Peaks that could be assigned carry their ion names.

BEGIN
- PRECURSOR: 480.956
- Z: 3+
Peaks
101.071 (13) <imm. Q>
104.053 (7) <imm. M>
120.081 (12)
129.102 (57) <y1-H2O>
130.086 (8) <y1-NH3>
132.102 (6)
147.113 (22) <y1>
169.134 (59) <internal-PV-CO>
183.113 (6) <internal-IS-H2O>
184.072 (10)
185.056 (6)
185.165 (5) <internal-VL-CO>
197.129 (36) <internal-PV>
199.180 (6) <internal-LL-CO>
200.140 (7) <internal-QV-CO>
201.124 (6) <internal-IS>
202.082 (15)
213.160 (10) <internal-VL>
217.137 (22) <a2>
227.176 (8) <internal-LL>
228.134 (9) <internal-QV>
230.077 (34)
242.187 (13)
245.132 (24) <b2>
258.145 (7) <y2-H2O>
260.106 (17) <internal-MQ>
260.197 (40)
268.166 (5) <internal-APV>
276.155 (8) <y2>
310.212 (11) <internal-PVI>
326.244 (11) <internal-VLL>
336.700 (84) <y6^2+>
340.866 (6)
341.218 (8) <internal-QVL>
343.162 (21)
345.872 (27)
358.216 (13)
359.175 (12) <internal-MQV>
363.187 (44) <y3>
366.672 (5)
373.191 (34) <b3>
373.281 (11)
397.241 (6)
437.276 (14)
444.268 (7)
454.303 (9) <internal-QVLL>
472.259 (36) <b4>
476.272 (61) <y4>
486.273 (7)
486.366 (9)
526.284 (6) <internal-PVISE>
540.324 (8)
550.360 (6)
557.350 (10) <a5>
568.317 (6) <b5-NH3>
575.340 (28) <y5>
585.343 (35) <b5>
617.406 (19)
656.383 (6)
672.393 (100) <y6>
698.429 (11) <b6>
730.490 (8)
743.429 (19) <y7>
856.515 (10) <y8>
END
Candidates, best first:
- LMQVLLAPVISEK - 99%
Intensity explained: 74% | Cleavages seen: 11 of 12 | From protein: Large ribosomal subunit protein uL23 (rplW, Q2SU29) | Location: 11-23 | Precursor neutral mass: 1439.846 Da | Stretches of unproven order: L1-M2

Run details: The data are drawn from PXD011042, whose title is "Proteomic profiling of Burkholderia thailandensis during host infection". Species in the dataset: Homo sapiens and Burkholderia thailandensis. Protease used: trypsin. The experiment used Q Exactive as its mass spectrometer.